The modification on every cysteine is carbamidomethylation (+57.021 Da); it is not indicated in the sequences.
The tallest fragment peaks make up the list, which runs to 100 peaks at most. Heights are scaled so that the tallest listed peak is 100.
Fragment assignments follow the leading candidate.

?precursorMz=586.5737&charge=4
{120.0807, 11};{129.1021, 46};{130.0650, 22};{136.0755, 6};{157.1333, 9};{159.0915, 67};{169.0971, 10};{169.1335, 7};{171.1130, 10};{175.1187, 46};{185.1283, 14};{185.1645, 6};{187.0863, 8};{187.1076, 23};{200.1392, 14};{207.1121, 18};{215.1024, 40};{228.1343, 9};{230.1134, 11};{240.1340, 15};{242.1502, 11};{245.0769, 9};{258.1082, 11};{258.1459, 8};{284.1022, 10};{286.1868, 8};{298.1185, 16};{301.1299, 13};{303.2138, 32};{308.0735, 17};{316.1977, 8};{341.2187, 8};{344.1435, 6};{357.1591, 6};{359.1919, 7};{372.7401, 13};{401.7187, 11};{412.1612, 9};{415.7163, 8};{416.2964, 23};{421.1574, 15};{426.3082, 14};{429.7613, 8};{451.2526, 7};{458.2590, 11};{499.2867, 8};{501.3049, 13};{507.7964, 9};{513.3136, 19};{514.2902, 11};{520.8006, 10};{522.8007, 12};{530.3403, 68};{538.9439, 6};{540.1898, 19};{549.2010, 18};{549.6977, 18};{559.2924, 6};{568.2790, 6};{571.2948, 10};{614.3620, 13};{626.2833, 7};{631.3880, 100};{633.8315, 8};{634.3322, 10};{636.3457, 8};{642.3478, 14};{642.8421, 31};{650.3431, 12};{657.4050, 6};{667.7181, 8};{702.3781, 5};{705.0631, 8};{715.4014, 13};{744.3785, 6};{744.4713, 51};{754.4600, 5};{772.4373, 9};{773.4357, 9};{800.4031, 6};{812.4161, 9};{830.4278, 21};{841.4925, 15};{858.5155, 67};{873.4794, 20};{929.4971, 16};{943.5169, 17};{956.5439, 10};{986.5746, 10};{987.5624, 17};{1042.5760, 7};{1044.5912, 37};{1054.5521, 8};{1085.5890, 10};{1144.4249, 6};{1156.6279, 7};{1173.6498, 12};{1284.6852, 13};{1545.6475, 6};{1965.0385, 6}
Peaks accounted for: 175.1187 y1 | 303.2138 y2 | 416.2964 y3 | 530.3403 y4 | 631.3880 y5 | 316.1977 y5 2+ | 744.4713 y6 | 372.7401 y6 2+ | 858.5155 y7 | 429.7613 y7 2+ | 1044.5912 y8 | 522.8007 y8 2+ | 215.1024 b2 | 344.1435 b3 | 830.4278 b7 | 415.7163 b7 2+ | 929.4971 b8 | 1042.5760 b9 | 650.3431 b11 2+ | 800.4031 b13 2+ | 286.1868 y2-NH3 | 200.1392 y3-NH3 2+ | 513.3136 y4-NH3 | 614.3620 y5-NH3 | 841.4925 y7-NH3 | 514.2902 y8-NH3 2+ | 642.3478 y10-H2O 2+ | 642.8421 y10-NH3 2+ | 812.4161 b7-H2O | 187.1076 a2 | 228.1343 int(NL) | 230.1134 int(QE-CO) | 240.1340 int(EK-H2O) | 242.1502 int(IQ) | 245.0769 int(DE) | 258.1082 int(QE) | 258.1459 int(EK) | 301.1299 int(WN) | 341.2187 int(VIQ) | 359.1919 int(EKT) | 458.2590 int(TKEV) | 159.0915 immonium W
Peptide call: VDEKTKEVIQEWNLTNIKR
Confidence in the match: very strong, 99%
Other possibilities: none
Mods: none
Molecular formula: C103H171N29O33
Theoretical neutral mass: 2342.2594 Da
Precursor error: +2.7 ppm
Cleavages seen: 13 of 18
Measured neutral mass: 2342.266 Da
Order not fixed by the main ion series: V1-D2, K4-E7, Q10-E11

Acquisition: The biological source of the sample is Homo sapiens. Sample details: clinical group: histologically normal; time: fetal; material: ovary; extract: basic reversed-phase peptide fractionation; method: basic reversed-phase fractionation, LTQ Orbitrap Elite; fraction: 19. enzyme=trypsin. Fragmentation | HCD.